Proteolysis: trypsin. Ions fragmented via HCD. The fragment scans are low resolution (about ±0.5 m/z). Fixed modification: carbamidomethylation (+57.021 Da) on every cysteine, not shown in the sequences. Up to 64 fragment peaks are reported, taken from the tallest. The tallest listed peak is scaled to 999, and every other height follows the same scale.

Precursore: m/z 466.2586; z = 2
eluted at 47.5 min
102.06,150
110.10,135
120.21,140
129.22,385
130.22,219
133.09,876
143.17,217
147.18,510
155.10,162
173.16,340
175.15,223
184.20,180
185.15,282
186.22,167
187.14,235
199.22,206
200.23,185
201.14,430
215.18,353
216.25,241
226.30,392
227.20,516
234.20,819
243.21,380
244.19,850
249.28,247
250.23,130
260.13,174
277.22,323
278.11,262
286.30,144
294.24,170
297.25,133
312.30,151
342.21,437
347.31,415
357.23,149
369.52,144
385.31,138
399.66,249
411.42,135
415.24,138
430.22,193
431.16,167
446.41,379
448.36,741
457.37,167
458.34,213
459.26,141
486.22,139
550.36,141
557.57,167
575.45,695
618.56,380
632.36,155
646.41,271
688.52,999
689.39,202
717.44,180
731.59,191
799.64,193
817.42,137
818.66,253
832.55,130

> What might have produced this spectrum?
DQLEVLSK
Match probability: 99%

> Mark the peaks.
ion	m/z
y6	688.52
b2	244.19
y2	234.20
y5	575.45
b2-NH3	227.20
y1	147.18
y3	347.31
y1-H2O	129.22
y4	446.41
y6 isotope	689.39
precursor-H2O++	457.37
b3	357.23
b4	486.22

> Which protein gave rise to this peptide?
Signal recognition particle protein (ffh, Q9RTC9), residues 144 to 151.

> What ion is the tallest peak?
What appears at m/z 688.52 is y6, namely the last 6 residues (LEVLSK), charge 1+.

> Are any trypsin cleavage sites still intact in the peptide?
Missed sites: 0.

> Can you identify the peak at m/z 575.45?
The peak at m/z 575.45 is the ion y5, which here means the last 5 residues (EVLSK), charge 1+.